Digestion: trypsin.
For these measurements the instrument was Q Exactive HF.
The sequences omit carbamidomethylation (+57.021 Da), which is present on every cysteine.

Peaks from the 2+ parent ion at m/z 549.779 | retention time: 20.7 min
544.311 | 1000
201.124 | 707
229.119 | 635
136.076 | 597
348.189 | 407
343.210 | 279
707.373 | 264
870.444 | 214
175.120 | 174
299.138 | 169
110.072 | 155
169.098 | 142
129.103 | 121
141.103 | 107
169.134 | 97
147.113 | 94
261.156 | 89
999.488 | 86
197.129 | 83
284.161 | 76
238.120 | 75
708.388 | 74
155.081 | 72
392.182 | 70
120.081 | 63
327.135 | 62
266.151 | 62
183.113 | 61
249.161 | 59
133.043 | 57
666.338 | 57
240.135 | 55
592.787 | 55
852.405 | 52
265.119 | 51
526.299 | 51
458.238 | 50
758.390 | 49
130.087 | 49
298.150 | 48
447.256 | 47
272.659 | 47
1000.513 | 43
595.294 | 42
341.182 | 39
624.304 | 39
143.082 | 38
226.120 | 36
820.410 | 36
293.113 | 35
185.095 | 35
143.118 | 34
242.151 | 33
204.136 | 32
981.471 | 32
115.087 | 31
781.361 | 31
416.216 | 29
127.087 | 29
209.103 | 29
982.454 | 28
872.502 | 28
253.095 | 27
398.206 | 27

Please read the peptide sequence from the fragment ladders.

With m/z 549.779 and charge 2+, the precursor has a neutral mass of 1097.543 Da.

Beginning at water plus a proton (19.018), read the y ions from the C-terminus:
y1 147.113: +128.095 = K
y2 204.136: +57.023 = G
y3 261.156: +57.020 = G
y4 348.189: +87.033 = S
y5 447.256: +99.067 = V
y6 544.311: +97.055 = P
y7 707.373: +163.062 = Y
y8 870.444: +163.071 = Y
y9 999.488: +129.044 = E
MH+ - last y ion: 99.06 = V

In the b series, reading runs from the N-terminus and begins at a proton (1.007):
b2 229.119: +228.112 = a gap that fits D + L/I, or E + V, or M + P (order open)
b3 392.182: +163.063 = Y

We match the spectrum to VEYYPVSGGK, calculated mass 1097.539 Da.

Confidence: 99%
Fragment ions: y(1)-H2O 129.103, y(1)-NH3 130.087, Imm-Y 136.076, y(1) 147.113, int PV-CO 169.134, int PV 197.129, a(2) 201.124, y(2) 204.136, b(2) 229.119, y(3) 261.156, int EY-CO 265.119, int PVS-H2O 266.151, y(6)++ 272.659, int PVS 284.161, int EY 293.113, int YY-CO 299.138, int YY 327.135, int PVSG 341.182, y(4) 348.189, b(3) 392.182, int PVSGG 398.206, y(5) 447.256, y(6)-H2O 526.299, y(6) 544.311, y(7) 707.373, y(8) 870.444, y(9)-H2O 981.471, y(9)-NH3 982.454, y(9) 999.488